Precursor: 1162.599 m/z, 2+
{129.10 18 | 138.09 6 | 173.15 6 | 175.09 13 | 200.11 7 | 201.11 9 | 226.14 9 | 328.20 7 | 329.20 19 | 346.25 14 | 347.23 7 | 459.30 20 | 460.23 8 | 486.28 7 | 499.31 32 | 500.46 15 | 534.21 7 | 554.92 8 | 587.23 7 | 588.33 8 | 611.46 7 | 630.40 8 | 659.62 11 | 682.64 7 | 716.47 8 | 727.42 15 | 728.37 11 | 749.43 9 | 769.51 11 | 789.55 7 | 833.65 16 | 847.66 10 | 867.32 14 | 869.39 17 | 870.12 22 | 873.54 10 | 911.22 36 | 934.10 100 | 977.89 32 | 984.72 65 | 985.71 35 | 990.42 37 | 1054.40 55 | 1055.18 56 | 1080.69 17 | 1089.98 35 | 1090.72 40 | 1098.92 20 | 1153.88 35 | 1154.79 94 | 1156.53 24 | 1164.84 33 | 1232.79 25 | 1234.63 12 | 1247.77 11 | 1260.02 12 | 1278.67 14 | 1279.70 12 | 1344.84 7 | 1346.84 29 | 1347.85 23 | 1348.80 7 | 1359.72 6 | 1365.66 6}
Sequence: SIQEELQHLRQSSEAEIQAK [0.99]
Modifications: none; Molecular formula: C97H162N30O36; Calculated mass: 2323.1768 Da; Bond coverage: 11 of 19; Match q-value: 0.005; From protein: Plectin (Plec, Q9QXS1); Protein positions: 1562-1581; Organism: Mus musculus; Residues the ladder does not order: S1-I2, L6-H8, L9-R10, Q11-E14, A19-K20
Assigned peaks:
| m/z | ion |
|---|---|
| 129.10 | y1-H2O |
| 173.15 | a2 |
| 200.11 | y2-H2O |
| 201.11 | b2 |
| 328.20 | y3-H2O |
| 329.20 | b3 |
| 346.25 | y3 |
| 459.30 | y4 |
| 460.23 | y4 iso1 |
| 587.23 | b5 |
| 588.33 | y5 |
| 659.62 | y6 |
| 833.65 | b14++ |
| 869.39 | y15++ or b15++ |
| 934.10 | y16++ |
| 1054.40 | b18++ |
| 1090.72 | y10 |
| 1153.88 | prec-H2O++ |
| 1234.63 | b10 |
| 1344.84 | b11-H2O |
| 1359.72 | y12 |

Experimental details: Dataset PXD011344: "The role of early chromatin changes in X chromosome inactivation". The sample comes from Mus musculus. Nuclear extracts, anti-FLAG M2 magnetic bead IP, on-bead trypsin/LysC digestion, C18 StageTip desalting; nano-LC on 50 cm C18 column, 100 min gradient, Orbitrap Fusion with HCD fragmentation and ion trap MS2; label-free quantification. Recorded for this sample: strain: TX1072 female embryonic stem cell line or derived clone; material: embryonic stem cell nuclear extract; extract: anti-FLAG immunoprecipitation, on-bead digest. The digestion used trypsin. MS/MS on Orbitrap Fusion, fragmentation by HCD. MS2 resolution: low (0.5 m/z tolerance).